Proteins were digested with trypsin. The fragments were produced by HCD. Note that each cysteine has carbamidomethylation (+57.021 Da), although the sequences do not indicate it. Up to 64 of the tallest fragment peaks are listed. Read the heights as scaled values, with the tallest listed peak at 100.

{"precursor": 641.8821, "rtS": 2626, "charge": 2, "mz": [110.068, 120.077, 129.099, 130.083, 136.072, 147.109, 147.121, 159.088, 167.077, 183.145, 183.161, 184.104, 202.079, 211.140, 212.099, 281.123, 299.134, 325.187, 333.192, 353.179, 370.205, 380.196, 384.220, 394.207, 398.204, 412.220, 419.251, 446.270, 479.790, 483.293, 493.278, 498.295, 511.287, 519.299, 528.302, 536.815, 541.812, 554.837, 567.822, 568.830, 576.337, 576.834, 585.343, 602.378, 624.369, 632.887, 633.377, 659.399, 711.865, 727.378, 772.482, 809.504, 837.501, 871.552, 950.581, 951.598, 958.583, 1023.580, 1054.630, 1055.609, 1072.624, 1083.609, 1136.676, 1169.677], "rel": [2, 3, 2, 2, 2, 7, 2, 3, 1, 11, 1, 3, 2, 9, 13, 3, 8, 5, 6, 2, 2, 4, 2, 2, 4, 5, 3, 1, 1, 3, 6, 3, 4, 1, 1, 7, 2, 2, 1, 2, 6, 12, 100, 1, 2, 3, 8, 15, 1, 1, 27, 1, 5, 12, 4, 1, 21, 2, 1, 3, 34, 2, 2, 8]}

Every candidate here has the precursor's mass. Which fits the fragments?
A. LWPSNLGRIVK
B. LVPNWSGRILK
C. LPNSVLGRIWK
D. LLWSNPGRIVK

Result: C, LPNSVLGRIWK. Matching the b and y ions to the spectrum gives 5 for A, 5 for B, 19 for C and 5 for D.

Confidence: 99%
Fragment assignments:
- 281.123: internal PNS-H2O
- 299.134: internal PNS
- 325.187: b3+
- 333.192: y2+
- 394.207: b4-H2O+
- 398.204: internal PNSV
- 412.220: b4+
- 419.251: b8++
- 479.790: y8++
- 483.293: a5+
- 493.278: b5-H2O+
- 511.287: b5+
- 528.302: y9-NH3++
- 536.815: y9++
- 568.830: b10++
- 576.337: y10-H2O++
- 576.834: y10-NH3++
- 585.343: y10++
- 602.378: y4+
- 624.369: b6+
- 633.377: parent-NH3++
- 659.399: y5+
- 772.482: y6+
- 809.504: a8+
- 837.501: b8+
- 871.552: y7+
- 950.581: b9+
- 958.583: y8+
- 1055.609: y9-NH3+
- 1072.624: y9+
- 1169.677: y10+